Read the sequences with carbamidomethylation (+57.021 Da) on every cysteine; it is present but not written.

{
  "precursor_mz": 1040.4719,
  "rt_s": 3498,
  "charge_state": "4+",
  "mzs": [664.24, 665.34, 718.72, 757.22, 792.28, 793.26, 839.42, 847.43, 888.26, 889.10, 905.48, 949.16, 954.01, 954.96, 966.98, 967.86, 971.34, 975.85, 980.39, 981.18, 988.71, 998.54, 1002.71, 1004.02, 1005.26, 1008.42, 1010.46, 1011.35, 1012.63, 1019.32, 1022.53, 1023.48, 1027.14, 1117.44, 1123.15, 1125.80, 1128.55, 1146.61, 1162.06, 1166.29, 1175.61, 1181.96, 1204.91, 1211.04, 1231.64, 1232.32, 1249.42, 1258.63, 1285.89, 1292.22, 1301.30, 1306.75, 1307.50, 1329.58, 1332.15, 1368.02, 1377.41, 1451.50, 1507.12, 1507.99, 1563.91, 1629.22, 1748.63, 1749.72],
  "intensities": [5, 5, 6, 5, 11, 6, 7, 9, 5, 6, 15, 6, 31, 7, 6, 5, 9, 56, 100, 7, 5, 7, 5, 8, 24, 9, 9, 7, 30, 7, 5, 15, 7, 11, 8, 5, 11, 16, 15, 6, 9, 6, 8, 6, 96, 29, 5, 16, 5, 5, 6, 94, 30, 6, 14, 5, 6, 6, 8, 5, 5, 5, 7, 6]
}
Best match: [Acetyl]-AEPQPASSGLTDETAFSCCSDPDPSTKDFLLQQTM[Oxidation]LR
Probability correct: 0.90
Other contenders: none
Mods: acetylation on the N-terminus and oxidation on M35 | Calculated mass: 4157.8504 Da | Error: +1.9 ppm | Intensity explained: 44% | Protein: Lactoylglutathione lyase (Glo1, Q9CPU0) | Protein's organism: Mus musculus | Measured neutral mass: 4157.858 Da | Residues the ladder does not order: A1-E2, P3-Q4, P5-S7, G9-L10, T11-D23, P24-L30, Q33-R37
Fragment assignments:
ion	m/z
y(5)	664.24
y(6)	792.28
y(14)++	847.43
y(7)	905.48
b(10)	980.39
y(29)+++	1117.44
y(30)+++	1146.61
y(31)+++ or b(22)++	1175.61
y(33)+++	1231.64
y(35)+++	1306.75
b(13)-H2O	1307.50

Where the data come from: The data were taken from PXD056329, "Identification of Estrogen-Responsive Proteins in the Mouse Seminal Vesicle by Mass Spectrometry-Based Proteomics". Material from Mus musculus was analysed. Experimental condition: strain: CD-1; material: seminal vesicle; health: orchidectomized; treatment: vehicle (corn oil); time: 5 days daily injection, 24 h after last dose. Digested with trypsin. The instrument was LTQ Orbitrap Velos. Expect fragment mass errors of up to 0.5 m/z.